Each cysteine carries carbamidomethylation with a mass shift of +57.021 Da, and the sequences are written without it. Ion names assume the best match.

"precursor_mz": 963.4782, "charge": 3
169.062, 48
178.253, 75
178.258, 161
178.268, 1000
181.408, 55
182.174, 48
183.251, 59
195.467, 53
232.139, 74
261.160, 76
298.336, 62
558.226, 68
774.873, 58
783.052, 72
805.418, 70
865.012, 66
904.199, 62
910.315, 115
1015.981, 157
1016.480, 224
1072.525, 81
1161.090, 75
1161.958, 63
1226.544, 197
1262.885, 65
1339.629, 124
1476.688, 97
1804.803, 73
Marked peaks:
232.139  y_2
1226.544  y_12
1339.629  y_13
1476.688  y_14
1015.981  y_20++
1072.525  y_21++
261.160  b_2
1016.480  y_20++ isotope
Sequence: LFENQLIGPESIAHIGDVMFTGTADGR
ID confidence: 0.90
PTMs: none
Molecular formula: C127H198N34O41S
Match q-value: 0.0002
Protein match: Adipocyte plasma membrane-associated protein (APMAP, A0A8I5MZ96)
Residues: 94-120
Neutral mass: 2887.413 Da

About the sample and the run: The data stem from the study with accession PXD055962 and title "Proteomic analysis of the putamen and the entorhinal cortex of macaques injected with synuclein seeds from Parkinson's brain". The protease used was trypsin. Fragmentation: HCD; instrument: Orbitrap Fusion Lumos.